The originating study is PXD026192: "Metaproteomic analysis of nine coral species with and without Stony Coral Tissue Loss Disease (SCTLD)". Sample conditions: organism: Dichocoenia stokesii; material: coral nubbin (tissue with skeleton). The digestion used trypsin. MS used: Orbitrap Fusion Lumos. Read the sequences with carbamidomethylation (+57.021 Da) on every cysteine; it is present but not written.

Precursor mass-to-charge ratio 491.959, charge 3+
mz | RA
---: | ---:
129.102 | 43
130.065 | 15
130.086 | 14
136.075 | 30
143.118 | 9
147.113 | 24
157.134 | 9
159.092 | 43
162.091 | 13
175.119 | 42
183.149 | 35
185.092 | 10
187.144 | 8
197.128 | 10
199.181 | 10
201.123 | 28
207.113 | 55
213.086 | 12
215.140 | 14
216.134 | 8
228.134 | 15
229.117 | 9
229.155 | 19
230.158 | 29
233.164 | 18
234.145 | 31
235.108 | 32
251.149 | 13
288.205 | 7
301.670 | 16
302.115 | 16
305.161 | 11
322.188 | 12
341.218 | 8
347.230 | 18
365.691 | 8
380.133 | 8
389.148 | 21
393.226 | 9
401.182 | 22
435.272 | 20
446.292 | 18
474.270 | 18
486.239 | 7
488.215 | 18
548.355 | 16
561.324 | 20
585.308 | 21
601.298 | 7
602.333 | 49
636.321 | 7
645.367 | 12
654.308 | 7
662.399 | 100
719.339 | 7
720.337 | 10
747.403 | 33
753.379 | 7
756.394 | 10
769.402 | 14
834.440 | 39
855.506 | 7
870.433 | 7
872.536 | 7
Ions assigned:
y(1): 175.119
b(5)^2: 301.670
y(2)-17: 305.161
y(2): 322.188
int INL: 341.218
y(3): 435.272
b(4): 474.270
y(4): 548.355
b(5)-17: 585.308
b(5): 602.333
y(5)-17: 645.367
y(5): 662.399
y(7)-17: 855.506
y(7): 872.536
Sequence: KVM(ox)VQPINLIFR
Assignment confidence: high
Modifications: oxidation on M3 | Formula: C68H116N18O16S | Matched intensity: 28% | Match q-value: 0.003 | Neutral mass: 1472.855 Da | Cleavage: one end was not made by the enzyme | Residues the ladder does not order: K1-V4, P6-I7